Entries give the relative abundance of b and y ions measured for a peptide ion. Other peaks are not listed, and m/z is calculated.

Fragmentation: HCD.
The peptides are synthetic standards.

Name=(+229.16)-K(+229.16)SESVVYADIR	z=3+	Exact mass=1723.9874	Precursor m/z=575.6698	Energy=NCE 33
mass, Abund, Annotation
175.119, 80, y1
288.203, 999, y2
294.218, 20, b1++
337.734, 10, b2++
402.255, 60, b3++
445.771, 80, b4++
495.305, 190, b5++
544.839, 270, b6++
626.371, 120, b7++
637.330, 20, y5
661.890, 50, b8++
719.403, 819, b9++
736.399, 20, y6
775.945, 10, b10++
835.467, 10, y7
922.499, 20, y8
989.603, 20, b5
1088.672, 10, b6

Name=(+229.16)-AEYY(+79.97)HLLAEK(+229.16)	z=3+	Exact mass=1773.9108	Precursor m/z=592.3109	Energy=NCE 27
mass, Abund, Annotation
376.276, 110, y1
401.765, 20, y5++
430.250, 10, b2
470.295, 30, y6++
487.205, 999, b5++
505.318, 220, y2
543.747, 879, b6++
576.355, 649, y3
600.289, 579, b7++
635.807, 250, b8++
673.341, 20, y8++
689.440, 539, y4
700.328, 80, b9++
802.524, 100, y5
836.343, 40, b4
973.402, 60, b5

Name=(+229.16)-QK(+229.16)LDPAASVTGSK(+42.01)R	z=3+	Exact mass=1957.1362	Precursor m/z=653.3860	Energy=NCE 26
mass, Abund, Annotation
175.119, 10, y1
414.789, 10, b3++
472.302, 999, b4++
556.347, 20, b6++
590.326, 20, y5
591.866, 20, b7++
635.382, 20, b8++
684.916, 10, b9++
776.426, 10, y7
1015.553, 170, y10

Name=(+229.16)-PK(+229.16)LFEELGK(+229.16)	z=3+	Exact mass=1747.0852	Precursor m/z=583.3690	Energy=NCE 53
mass, Abund, Annotation
327.223, 70, b1
342.744, 639, b2++
376.276, 529, y1
399.286, 380, b3++
433.297, 999, y2
472.820, 290, b4++
537.342, 260, b5++
546.381, 470, y3
601.863, 60, b6++
675.424, 230, y4
684.481, 240, b2
797.565, 120, b3
804.466, 110, y5
944.633, 60, b4
951.535, 60, y6

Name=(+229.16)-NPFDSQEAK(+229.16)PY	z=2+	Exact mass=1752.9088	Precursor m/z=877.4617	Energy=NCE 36
mass, Abund, Annotation
279.134, 100, y2
344.213, 999, b1
441.266, 100, b2
588.334, 100, b3
636.392, 150, y3
703.361, 709, b4
707.429, 200, y4
738.398, 400, b9++
790.393, 140, b5
836.472, 140, y5
918.452, 140, b6
964.530, 60, y6
1047.495, 320, b7
1051.562, 250, y7
1118.532, 280, b8
1166.589, 90, y8
1313.657, 40, y9
1410.710, 210, y10

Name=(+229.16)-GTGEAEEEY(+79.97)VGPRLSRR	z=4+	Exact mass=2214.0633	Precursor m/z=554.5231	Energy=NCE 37
mass, Abund, Annotation
175.119, 250, y1
287.192, 30, b1
314.198, 20, y8+++
388.239, 130, b2
392.749, 50, y6++
395.208, 10, y9+++
418.252, 20, y3
421.259, 190, y7++
438.222, 10, y10+++
445.261, 460, b3
470.794, 120, y8++
531.336, 20, y4
574.303, 999, b4
592.308, 190, y9++
645.341, 430, b5
656.830, 270, y10++
721.351, 200, y11++
774.383, 150, b6
785.872, 60, y12++
821.391, 30, y13++
903.426, 30, b7
1032.468, 10, b8

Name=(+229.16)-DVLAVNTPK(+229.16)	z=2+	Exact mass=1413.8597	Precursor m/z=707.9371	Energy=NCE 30
mass, Abund, Annotation
345.197, 440, b1
376.276, 120, y1
444.266, 500, b2
473.328, 999, y2
557.350, 549, b3
574.376, 240, y3
628.387, 599, b4
688.419, 599, y4
727.455, 509, b5
787.488, 310, y5
841.498, 220, b6
858.525, 330, y6
942.546, 260, b7
971.609, 200, y7
1070.677, 110, y8

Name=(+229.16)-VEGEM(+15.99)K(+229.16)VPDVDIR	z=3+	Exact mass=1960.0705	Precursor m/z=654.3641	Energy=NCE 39
mass, Abund, Annotation
175.119, 160, y1
288.203, 999, y2
329.239, 60, b1
458.281, 50, b2
502.298, 70, y4
515.303, 20, b3
574.823, 10, b6++
624.357, 20, b7++
644.345, 30, b4
714.378, 30, y6
730.397, 10, b9++
837.445, 20, b11++

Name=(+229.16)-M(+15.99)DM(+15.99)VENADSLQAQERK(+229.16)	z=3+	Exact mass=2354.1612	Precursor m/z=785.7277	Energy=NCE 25
mass, Abund, Annotation
266.692, 200, y2++
492.233, 200, b2
594.849, 999, y8++
932.475, 400, y14++
1167.486, 200, b8

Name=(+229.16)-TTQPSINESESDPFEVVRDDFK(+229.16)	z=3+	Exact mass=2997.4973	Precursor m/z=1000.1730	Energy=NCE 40
mass, Abund, Annotation
331.218, 330, b1
376.276, 210, y1
432.266, 360, b2
455.253, 10, y5++
504.787, 10, y6++
523.344, 470, y2
554.322, 90, y7++
560.324, 609, b3
618.843, 10, y8++
638.371, 180, y3
657.377, 30, b4
692.377, 20, y9++
740.904, 999, y10++
744.409, 240, b5
753.398, 150, y4
841.933, 20, y12++
857.493, 100, b6
906.454, 10, y13++
909.499, 40, y5
949.970, 10, y14++
971.536, 80, b7
1008.568, 30, y6
1071.513, 10, y16++
1100.578, 60, b8
1107.636, 60, y7
1123.561, 180, b18++
1171.571, 10, y18++
1187.611, 20, b9
1220.098, 40, y19++
1236.679, 30, y8
1316.653, 20, b10
1383.747, 20, y9
1403.685, 10, b11
1480.800, 350, y10
1518.712, 100, b12
1682.859, 20, y12
1898.933, 20, y14

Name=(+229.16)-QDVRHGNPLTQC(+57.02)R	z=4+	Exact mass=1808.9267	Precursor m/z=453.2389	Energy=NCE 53
mass, Abund, Annotation
175.119, 320, y1
289.166, 30, b5+++
335.150, 120, y2
358.229, 290, b1
364.716, 180, b4++
433.246, 60, b5++
461.756, 80, b6++
463.208, 110, y3
473.256, 999, b2
518.778, 140, b7++
564.256, 240, y4
572.324, 110, b3
677.340, 30, y5
728.425, 20, b4